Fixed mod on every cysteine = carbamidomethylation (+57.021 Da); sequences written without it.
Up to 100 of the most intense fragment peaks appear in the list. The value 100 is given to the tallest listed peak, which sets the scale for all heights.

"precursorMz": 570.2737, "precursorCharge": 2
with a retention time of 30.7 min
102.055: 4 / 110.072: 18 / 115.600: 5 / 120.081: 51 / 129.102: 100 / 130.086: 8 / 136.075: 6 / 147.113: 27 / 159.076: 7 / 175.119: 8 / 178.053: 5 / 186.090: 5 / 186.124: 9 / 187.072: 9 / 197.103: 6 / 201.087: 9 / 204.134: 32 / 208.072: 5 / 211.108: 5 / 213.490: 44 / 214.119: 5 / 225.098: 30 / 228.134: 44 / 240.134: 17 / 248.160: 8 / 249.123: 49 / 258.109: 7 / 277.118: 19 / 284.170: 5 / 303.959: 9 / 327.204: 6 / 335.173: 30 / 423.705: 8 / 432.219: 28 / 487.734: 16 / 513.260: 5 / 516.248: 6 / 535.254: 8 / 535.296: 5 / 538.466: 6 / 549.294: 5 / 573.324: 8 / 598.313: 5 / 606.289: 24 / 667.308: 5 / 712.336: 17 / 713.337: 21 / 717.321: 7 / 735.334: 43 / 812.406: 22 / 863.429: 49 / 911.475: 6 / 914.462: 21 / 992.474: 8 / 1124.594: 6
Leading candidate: FEKEAAEMGK - firm, 99%
Modified residues: none
Calculated mass: 1138.5329 Da
Precursor mass error: -0.0 ppm
Cleavages seen: 8 of 9
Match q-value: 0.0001
Observed mass: 1138.533 Da
Residues the ladder does not order: A6-E7
Marked peaks:
- 102.055: immonium E
- 120.081: immonium F
- 129.102: y1-H2O+
- 130.086: y1-NH3+
- 147.113: y1+
- 186.124: y2-H2O+
- 201.087: int(EA)
- 204.134: y2+
- 249.123: a2+
- 277.118: b2+
- 335.173: y3+
- 423.705: y8-NH3++
- 432.219: y8++
- 487.734: y9-H2O++
- 516.248: b4-H2O+
- 535.254: y5+
- 606.289: y6+
- 717.321: y7-H2O+
- 735.334: y7+
- 863.429: y8+
- 992.474: y9+

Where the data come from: Sampled organism(s): Mus musculus. Sample conditions: strain: mHippoE-2; material: hippocampal cell line lysate; extract: RNA pulldown, streptavidin-agarose, biotin elution. The proteins had been digested by trypsin. Spectra were acquired on Q Exactive HF.